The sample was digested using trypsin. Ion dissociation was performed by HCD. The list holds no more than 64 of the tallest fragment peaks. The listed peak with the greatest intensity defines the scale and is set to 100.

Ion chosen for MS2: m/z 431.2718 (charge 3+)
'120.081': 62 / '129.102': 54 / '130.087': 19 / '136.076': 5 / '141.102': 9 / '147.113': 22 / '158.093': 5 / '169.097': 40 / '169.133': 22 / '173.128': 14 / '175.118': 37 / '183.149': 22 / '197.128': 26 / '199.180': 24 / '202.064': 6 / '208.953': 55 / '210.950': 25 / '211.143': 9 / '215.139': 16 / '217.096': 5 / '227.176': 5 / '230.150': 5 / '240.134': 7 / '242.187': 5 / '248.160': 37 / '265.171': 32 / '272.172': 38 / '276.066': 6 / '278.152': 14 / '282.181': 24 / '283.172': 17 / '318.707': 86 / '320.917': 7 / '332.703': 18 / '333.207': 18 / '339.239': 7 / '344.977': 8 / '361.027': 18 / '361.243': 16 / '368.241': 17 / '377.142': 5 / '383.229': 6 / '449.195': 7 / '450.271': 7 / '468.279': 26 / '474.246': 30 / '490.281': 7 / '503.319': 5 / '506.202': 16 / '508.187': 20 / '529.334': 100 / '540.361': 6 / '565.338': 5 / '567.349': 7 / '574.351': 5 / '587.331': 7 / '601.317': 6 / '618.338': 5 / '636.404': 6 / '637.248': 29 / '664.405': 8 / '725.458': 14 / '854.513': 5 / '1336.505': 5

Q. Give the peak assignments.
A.
147.113 → y1 +K
248.160 → y2 +T
361.243 → y3 +I
529.334 → y5 +PA
265.171 → y5 2+
725.458 → y7 +PV
197.128 → b2 +VP
567.349 → b5 +LKE
664.405 → b6 +P
332.703 → b6 2+
129.102 → y1-H2O
130.087 → y1-NH3
230.150 → y2-H2O
211.143 → b4-NH3 2+
169.133 → a2
636.404 → a6
282.181 → int(PAI)
339.239 → int(PLK)
383.229 → int(PAIT)
468.279 → int(PLKE)
565.338 → int(PLKEP)

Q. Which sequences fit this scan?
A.
  VPLKEPVPAITK (confident)